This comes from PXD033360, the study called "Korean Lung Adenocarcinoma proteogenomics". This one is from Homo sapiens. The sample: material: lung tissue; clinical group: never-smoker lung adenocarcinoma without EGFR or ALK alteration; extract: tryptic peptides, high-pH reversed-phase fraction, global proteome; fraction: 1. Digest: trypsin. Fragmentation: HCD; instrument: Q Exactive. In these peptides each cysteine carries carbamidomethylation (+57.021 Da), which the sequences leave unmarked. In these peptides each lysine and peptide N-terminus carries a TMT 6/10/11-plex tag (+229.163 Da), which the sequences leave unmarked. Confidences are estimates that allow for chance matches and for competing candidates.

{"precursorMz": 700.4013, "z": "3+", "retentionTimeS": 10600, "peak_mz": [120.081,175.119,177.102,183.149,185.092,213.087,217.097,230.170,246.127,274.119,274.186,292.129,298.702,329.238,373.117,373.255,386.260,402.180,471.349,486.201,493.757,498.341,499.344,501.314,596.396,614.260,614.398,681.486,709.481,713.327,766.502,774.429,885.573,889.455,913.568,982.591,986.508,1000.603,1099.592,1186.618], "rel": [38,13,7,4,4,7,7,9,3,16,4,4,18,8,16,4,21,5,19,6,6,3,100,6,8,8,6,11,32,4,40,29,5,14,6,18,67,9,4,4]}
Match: VGLPIGFSLPDCLQVVR
How sure: near certain
Alternatives: n/a
Modifications: only the fixed ones
Chemical formula: C93[13C]4H160N23[15N]O25S
Calculated monoisotopic mass: 2098.1812 Da
Mass error: +0.4 ppm
Matched intensity: 93%
Backbone bonds with an ion: 16 of 16
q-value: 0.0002
From protein: Ubiquitin-associated protein 1 (UBAP1, Q9NZ09)
Organism: Homo sapiens
Measured neutral mass: 2098.182 Da
Residues whose order the peaks leave open: none
Peak labels:
immonium F: 120.081
y_1+: 175.119
int. PD-CO: 185.092
int. PD: 213.087
tag ion: 230.170
int. GFS-H2O: 274.119
y_2+: 274.186
int. GFS: 292.129
b_1+: 329.238
int. PDC: 373.117
y_3+: 373.255
b_2+: 386.260
int. CLQ: 402.180
a_3+: 471.349
int. LPDC: 486.201
y_8++: 493.757
b_3+: 499.344
y_4+: 501.314
b_4+: 596.396
int. PDCLQ: 614.260
y_5+: 614.398
a_5+: 681.486
b_5+: 709.481
int. PDCLQV: 713.327
b_6+: 766.502
y_6+: 774.429
a_7+: 885.573
y_7+: 889.455
b_7+: 913.568
b_8-H2O+: 982.591
y_8+: 986.508
b_8+: 1000.603
y_9+: 1099.592
y_10+: 1186.618